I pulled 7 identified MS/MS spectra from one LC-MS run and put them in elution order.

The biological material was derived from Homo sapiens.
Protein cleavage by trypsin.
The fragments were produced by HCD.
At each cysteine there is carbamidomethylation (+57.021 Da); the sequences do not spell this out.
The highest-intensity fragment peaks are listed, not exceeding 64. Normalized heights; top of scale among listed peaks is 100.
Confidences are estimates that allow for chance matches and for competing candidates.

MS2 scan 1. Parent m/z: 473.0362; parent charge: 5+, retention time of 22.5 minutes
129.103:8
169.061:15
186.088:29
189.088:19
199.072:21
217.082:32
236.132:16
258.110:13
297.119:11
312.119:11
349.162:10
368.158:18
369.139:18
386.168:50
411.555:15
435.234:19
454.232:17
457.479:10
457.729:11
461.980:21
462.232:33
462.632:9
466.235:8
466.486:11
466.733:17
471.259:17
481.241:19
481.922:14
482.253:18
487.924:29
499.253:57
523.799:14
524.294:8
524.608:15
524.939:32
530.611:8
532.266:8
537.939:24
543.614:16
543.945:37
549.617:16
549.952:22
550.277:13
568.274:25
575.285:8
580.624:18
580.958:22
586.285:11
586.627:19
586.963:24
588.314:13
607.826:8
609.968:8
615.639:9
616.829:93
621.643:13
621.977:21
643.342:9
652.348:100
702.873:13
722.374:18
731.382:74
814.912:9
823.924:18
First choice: QEAGISEGQGTAGEEEEKKKQK
Match confidence: high, 99%
Mods: none
Mass error: -0.4 ppm
Matched intensity: 64%
Backbone bonds with an ion: 12 of 21
Measured neutral mass: 2360.145 Da
Fragment matches: y1-H2O+ = 129.103, GQ internal = 186.088, SE-CO internal = 189.088, SE-H2O internal = 199.072, SE internal = 217.082, b2+ = 258.110, b3-NH3+ = 312.119, b4-H2O+ = 368.158, b4-NH3+ = 369.139, b4+ = 386.168, y10+++ = 411.555, y11+++ = 435.234, a5+ = 471.259, b5-H2O+ = 481.241, y13+++ = 487.924, b5+ = 499.253, y8++ = 523.799, y14+++ = 530.611, y15+++ = 549.617, y15+++ 13C = 549.952, b6-H2O+ = 568.274, b6+ = 586.285, y9++ = 588.314, y10-H2O++ = 607.826, y10++ = 616.829, y17+++ = 621.643, y17+++ 13C = 621.977, y11-H2O++ = 643.342, y11++ = 652.348, y12++ = 702.873, y13-H2O++ = 722.374, y13++ = 731.382, y15-H2O++ = 814.912, y15++ = 823.924

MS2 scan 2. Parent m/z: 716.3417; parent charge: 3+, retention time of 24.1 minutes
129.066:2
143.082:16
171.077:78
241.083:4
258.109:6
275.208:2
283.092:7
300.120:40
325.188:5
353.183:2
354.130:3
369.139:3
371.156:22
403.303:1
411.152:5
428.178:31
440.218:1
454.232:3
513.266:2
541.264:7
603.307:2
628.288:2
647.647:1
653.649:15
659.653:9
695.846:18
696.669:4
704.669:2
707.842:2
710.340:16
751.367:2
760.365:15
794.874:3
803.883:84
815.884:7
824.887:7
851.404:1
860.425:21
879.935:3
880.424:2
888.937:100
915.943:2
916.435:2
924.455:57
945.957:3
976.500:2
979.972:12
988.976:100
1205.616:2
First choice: [+42.0106]-QEAGISEGQGTAGEEEEKKK
Match confidence: high, 99%
Mods: acetylation on the N-terminus
Mass error: +0.3 ppm
Matched intensity: 91%
Backbone bonds with an ion: 11 of 19
Measured neutral mass: 2146.003 Da
Fragment matches: AG internal = 129.066, a1+ = 143.082, b1+ = 171.077, EAG internal = 258.109, y2+ = 275.208, b2-NH3+ = 283.092, b2+ = 300.120, b3-NH3+ = 354.130, b3+ = 371.156, y3+ = 403.303, b4-NH3+ = 411.152, b4+ = 428.178, a5+ = 513.266, b5+ = 541.264, y11++ = 603.307, y19+++ = 659.653, y13++ = 695.846, precursor-H2O+++ = 710.340, y14-H2O++ = 751.367, y14++ = 760.365, y15-H2O++ = 794.874, y15++ = 803.883, y16++ = 860.425, y17-H2O++ = 879.935, y17-NH3++ = 880.424, y17++ = 888.937, y18-NH3++ = 915.943, y18++ = 924.455, y8+ = 976.500, y19-H2O++ = 979.972, y19++ = 988.976

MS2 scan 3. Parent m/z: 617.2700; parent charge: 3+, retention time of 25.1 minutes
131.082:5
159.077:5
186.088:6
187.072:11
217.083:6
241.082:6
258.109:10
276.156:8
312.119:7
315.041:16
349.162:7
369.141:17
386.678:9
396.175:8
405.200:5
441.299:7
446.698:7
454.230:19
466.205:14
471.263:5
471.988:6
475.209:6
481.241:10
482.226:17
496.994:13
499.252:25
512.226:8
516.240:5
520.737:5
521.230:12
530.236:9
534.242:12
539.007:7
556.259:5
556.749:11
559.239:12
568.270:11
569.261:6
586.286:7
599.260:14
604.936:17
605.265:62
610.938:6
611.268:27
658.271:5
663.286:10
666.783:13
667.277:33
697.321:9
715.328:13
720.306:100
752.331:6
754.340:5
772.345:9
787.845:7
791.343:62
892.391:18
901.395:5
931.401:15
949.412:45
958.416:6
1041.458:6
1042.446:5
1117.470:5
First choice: QEAGISEGQ[+0.9840]GTAGEEEEK
Match confidence: high, 99%
Mods: deamidation on Q9
Mass error: +1.1 ppm
Matched intensity: 69%
Backbone bonds with an ion: 13 of 17
Measured neutral mass: 1848.788 Da
Fragment matches: GT-CO internal = 131.082, GT internal = 159.077, EG internal = 187.072, SE internal = 217.083, b2-NH3+ = 241.082, b2+ = 258.109, y2+ = 276.156, b3-NH3+ = 312.119, b4-NH3+ = 369.141, y7++ = 396.175, y3+ = 405.200, y8++ = 446.698, y9-H2O++ = 466.205, y9++ = 475.209, b5-H2O+ = 481.241, b5-NH3+ = 482.226, b5+ = 499.252, y4+ = 534.242, y11-H2O++ = 559.239, b6-H2O+ = 568.270, b6-NH3+ = 569.261, b6+ = 586.286, precursor-H2O+++ = 611.268, y5+ = 663.286, y13-H2O++ = 667.277, b7-H2O+ = 697.321, b7+ = 715.328, y6+ = 720.306, y15-H2O++ = 752.331, b8-H2O+ = 754.340, b8+ = 772.345, y16-H2O++ = 787.845, y7+ = 791.343, y8+ = 892.391, b9+ = 901.395, y9-H2O+ = 931.401, y9+ = 949.412, b10+ = 958.416, b11-H2O+ = 1041.458, y11-H2O+ = 1117.470

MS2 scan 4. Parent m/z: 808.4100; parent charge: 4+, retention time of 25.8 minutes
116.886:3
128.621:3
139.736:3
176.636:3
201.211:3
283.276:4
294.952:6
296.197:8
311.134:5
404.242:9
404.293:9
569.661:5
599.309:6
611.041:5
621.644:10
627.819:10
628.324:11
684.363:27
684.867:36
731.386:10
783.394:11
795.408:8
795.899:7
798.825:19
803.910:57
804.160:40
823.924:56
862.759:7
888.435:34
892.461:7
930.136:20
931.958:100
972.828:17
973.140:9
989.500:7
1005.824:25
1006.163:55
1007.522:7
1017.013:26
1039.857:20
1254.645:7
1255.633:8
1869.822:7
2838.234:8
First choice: LTVENSPKQEAGISEGQGTAGEEEEKKKQK isolated at M+1
Match confidence: fairly high, 90%
Mods: none
Matched intensity: 76%
Backbone bonds with an ion: 10 of 29
Measured neutral mass: 3229.611 Da (M+1 peak)
Fragment matches: b3-H2O+ = 296.197, b11++ = 599.309, y17+++ = 621.644, b12++ = 627.819, b12++ 13C = 628.324, b13++ = 684.363, b13++ 13C = 684.867, y13++ = 731.386, b15-H2O++ = 783.394, y14++ = 795.408, precursor-NH3++++ = 803.910, precursor-NH3++++ 13C = 804.160, y15++ = 823.924, y24+++ = 862.759, y16++ = 888.435, y17++ = 931.958, y27+++ = 972.828, y28+++ = 1005.824, y28+++ 13C = 1006.163, y19++ = 1017.013, b12+ = 1254.645

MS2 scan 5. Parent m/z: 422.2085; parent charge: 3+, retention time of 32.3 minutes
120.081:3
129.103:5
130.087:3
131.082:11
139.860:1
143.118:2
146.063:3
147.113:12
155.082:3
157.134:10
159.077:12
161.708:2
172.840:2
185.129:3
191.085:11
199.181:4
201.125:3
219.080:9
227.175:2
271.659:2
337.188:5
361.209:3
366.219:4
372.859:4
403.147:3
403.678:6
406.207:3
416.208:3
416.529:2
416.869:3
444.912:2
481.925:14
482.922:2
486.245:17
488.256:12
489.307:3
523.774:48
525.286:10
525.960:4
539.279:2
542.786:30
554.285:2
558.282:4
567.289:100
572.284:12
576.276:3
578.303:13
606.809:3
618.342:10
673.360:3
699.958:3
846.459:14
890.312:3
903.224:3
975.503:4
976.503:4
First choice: MSAEDIEKVN[+0.9840]K
Match confidence: high, 99%
Mods: deamidation on N10
Mass error: +1.6 ppm
Matched intensity: 60%
Backbone bonds with an ion: 9 of 10
Measured neutral mass: 1263.604 Da
Fragment matches: y1-H2O+ = 129.103, y1-NH3+ = 130.087, SA-CO internal = 131.082, y1+ = 147.113, SA internal = 159.077, a2+ = 191.085, b2+ = 219.080, y3+ = 361.209, y6++ = 366.219, SAED internal = 403.147, precursor-H2O+++ = 416.208, precursor-NH3+++ = 416.529, y8++ = 488.256, y4+ = 489.307, y9++ = 523.774, y10-H2O++ = 558.282, y10++ = 567.289, y5+ = 618.342, y7+ = 846.459, y8+ = 975.503, y8+ 13C = 976.503

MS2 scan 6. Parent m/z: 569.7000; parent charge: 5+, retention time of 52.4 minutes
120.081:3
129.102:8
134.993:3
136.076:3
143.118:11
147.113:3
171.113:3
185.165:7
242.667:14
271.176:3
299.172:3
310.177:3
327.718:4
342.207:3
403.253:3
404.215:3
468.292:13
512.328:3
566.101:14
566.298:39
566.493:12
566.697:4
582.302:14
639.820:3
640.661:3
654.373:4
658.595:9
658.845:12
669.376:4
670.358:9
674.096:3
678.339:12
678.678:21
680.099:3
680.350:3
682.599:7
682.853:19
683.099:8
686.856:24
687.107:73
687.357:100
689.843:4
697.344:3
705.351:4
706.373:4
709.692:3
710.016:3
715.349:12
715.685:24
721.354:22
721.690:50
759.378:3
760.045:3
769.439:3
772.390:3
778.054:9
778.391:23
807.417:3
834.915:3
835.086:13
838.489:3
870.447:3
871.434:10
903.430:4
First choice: VNKGIGIENIHYLNDGLWHMKTYK isolated at M+1
Match confidence: fairly high, 85%
Competing matches: other [very low, 15%]
Mods: none
Matched intensity: 38%
Backbone bonds with an ion: 12 of 23
Measured neutral mass: 2843.464 Da (M+1 peak)
Fragment matches: y1-H2O+ = 129.102, Imm-Y = 136.076, y1+ = 147.113, y2+ = 310.177, b3+ = 342.207, y6++ = 404.215, b5+ = 512.328, precursor-NH3^5 = 566.101, precursor-NH3^5 13C = 566.298, precursor-NH3^5 13C2 = 566.493, precursor-NH3^5 13C3 = 566.697, y9++ = 582.302, y10++ = 639.820, y5+ = 670.358, y16+++ = 678.339, y16+++ 13C = 678.678, y17+++ = 721.354, y17+++ 13C = 721.690, y19+++ = 778.054, y19+++ 13C = 778.391, y6+ = 807.417, y13++ = 834.915, y14++ = 903.430

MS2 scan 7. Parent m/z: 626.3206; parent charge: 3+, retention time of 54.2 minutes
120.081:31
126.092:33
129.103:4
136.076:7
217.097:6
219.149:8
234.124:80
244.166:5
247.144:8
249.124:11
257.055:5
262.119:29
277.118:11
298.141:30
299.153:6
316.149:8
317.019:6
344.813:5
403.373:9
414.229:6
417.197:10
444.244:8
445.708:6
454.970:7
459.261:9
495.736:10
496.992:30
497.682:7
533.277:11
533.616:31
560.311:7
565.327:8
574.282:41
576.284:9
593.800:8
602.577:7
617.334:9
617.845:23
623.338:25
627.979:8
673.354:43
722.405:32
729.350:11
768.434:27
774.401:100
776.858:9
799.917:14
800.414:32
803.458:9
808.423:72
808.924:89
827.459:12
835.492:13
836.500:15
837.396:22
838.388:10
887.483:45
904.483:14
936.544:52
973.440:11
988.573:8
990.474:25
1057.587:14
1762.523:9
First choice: NFPNEFAK[+42.0106]LTVENSPK
Match confidence: fairly high, 90%
Mods: acetylation on K8
Mass error: +1.8 ppm
Matched intensity: 54%
Backbone bonds with an ion: 7 of 15
Measured neutral mass: 1875.940 Da
Fragment matches: Imm-F = 120.081, Imm-K(ac)-NH3 = 126.092, y1-H2O+ = 129.103, a2+ = 234.124, y2+ = 244.166, EF-CO internal = 249.124, b2+ = 262.119, EF internal = 277.118, y8++ = 444.244, b8++ = 495.736, y5+ = 574.282, b10-H2O++ = 593.800, y6+ = 673.354, y7+ = 774.401, y14-NH3++ = 799.917, y14++ = 808.423, y14++ 13C = 808.924, y8+ = 887.483, b8-NH3+ = 973.440, b8+ = 990.474, y9+ = 1057.587